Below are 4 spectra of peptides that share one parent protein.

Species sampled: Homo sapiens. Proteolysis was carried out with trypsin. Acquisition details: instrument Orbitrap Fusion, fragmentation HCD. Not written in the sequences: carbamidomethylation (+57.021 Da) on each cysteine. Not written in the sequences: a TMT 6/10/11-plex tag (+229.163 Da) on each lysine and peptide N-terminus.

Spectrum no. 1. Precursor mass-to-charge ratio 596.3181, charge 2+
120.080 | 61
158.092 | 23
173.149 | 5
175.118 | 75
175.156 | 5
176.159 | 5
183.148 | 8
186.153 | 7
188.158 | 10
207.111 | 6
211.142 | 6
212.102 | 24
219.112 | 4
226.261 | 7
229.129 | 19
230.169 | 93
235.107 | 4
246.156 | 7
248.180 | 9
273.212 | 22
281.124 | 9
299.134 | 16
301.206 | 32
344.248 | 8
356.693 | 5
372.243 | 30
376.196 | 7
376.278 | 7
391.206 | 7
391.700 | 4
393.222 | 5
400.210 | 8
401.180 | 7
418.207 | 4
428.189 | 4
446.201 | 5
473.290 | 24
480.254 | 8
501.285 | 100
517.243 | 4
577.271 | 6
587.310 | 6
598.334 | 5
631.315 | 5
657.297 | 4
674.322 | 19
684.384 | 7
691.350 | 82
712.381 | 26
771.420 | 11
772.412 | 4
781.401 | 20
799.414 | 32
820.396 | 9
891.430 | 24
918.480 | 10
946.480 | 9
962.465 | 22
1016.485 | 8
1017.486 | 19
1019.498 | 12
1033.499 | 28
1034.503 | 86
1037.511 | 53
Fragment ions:
  501.285 b_3+
  230.169 whole tag
  691.350 y_6+
  175.118 y_1+
  120.080 immonium F
  799.414 b_6+
  301.206 b_1+
  372.243 b_2+
  712.381 b_5+
  212.102 int. PN
  891.430 y_8+
  473.290 a_3+
  158.092 y_1-NH3+
  273.212 a_1+
  781.401 b_6-H2O+
  674.322 y_6-NH3+
  229.129 y_2-NH3+
  299.134 int. PNS
  771.420 a_6+
  918.480 a_7+
  820.396 y_7+
  281.124 int. PNS-H2O
  946.480 b_7+
  344.248 a_2+
  480.254 y_4+
  246.156 y_2+
  376.196 y_3-NH3+
  684.384 a_5+
  587.310 p-H2O++
  577.271 y_5-NH3+
  207.111 int. SF-CO
  446.201 int. PNSF
  393.222 y_3+
  598.334 b_4+
  235.107 int. SF
  219.112 int. FA
Proposed sequence: AAEPNSFAR (near certain, 99%)

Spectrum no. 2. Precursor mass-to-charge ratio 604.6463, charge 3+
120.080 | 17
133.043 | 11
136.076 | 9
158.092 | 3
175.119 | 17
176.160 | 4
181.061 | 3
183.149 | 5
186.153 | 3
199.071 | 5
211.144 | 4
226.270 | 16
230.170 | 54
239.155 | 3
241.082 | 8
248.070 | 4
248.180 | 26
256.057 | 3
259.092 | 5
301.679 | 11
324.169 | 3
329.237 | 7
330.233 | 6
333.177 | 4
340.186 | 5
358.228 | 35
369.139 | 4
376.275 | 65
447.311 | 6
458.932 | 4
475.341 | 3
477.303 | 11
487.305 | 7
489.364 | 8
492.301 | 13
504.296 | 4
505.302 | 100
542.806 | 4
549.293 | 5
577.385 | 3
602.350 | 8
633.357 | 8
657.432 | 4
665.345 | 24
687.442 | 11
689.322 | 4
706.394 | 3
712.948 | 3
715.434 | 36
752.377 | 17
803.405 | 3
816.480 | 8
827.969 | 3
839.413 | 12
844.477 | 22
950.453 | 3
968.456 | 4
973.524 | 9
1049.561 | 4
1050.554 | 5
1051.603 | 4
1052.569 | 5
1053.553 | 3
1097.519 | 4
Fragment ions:
  505.302 b_2+
  376.275 y_1+
  230.170 whole tag
  715.434 b_4+
  358.228 b_1+
  665.345 y_3+
  844.477 b_5+
  752.377 y_4+
  120.080 immonium F
  839.413 y_5+
  687.442 a_4+
  477.303 a_2+
  133.043 immonium C(cam)
  973.524 b_6+
  241.082 int. EE-H2O
  602.350 b_3+
  816.480 a_5+
  487.305 y_2-H2O+
  330.233 a_1+
  259.092 int. EE
  340.186 int. PLE
  183.149 int. PL-CO
  968.456 y_6+
  333.177 y_3++
  211.144 int. PL
  248.070 int. SC
  1097.519 y_7+
  950.453 y_6-H2O+
  324.169 y_3-H2O++
Proposed sequence: QFPLEESSCEK (near certain, 99%)

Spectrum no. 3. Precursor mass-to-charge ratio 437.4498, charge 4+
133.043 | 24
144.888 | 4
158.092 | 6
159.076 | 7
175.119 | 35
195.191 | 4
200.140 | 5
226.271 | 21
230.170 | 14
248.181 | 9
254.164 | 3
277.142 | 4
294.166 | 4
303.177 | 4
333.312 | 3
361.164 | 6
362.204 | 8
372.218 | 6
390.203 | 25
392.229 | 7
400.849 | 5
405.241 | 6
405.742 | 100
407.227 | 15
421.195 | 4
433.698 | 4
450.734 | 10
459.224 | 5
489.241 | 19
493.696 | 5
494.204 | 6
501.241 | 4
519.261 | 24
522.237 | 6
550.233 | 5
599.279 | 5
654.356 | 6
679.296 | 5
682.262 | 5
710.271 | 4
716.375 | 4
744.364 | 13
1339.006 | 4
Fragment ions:
  175.119 y_1+
  390.203 b_1+
  519.261 y_4+
  133.043 immonium C(cam)
  230.170 whole tag
  744.364 y_6+
  450.734 y_7++
  362.204 a_1+
  522.237 a_2+
  158.092 y_1-NH3+
  550.233 b_2+
  679.296 b_8++
  599.279 y_9++
  493.696 b_5-NH3++
  682.262 a_3+
  303.177 y_2+
  501.241 y_4-H2O+
  710.271 b_3+
Proposed sequence: CCCHRPQESQR (near certain, 99%)

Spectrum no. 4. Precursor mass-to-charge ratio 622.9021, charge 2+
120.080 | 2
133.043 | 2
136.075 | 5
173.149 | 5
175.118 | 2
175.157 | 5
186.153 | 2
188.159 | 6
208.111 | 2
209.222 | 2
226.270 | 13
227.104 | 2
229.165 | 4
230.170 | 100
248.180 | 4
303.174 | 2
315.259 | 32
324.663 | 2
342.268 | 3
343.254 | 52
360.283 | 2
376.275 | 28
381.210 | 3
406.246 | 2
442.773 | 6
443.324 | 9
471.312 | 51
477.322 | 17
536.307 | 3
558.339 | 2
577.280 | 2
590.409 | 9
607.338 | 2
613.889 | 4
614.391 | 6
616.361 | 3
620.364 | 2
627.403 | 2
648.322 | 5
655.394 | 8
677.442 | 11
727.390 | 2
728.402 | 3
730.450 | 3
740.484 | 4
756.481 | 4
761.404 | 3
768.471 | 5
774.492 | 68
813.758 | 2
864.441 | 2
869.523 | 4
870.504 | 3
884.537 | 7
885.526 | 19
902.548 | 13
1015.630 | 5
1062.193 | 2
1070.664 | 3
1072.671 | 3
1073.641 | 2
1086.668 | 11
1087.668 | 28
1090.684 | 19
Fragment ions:
  230.170 whole tag
  774.492 y_5+
  343.254 b_1+
  471.312 b_2+
  315.259 a_1+
  376.275 y_1+
  885.526 y_6-NH3+
  477.322 y_2+
  902.548 y_6+
  677.442 y_4+
  590.409 y_3+
  655.394 b_4+
  884.537 y_6-H2O+
  442.773 y_6-H2O++
  614.391 p-NH3++
  768.471 b_5+
  869.523 b_6+
  756.481 y_5-H2O+
  613.889 p-H2O++
  740.484 a_5+
  627.403 a_4+
Proposed sequence: IQPSLTK (near certain, 99%)

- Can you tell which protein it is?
  F-box only protein 38 (FBXO38, Q6PIJ6).

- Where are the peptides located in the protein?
  IQPSLTK (327-333), QFPLEESSCEK (662-672), CCCHRPQESQR (776-786), AAEPNSFAR (1113-1121).

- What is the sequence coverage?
  38 of 1188 residues covered (3%).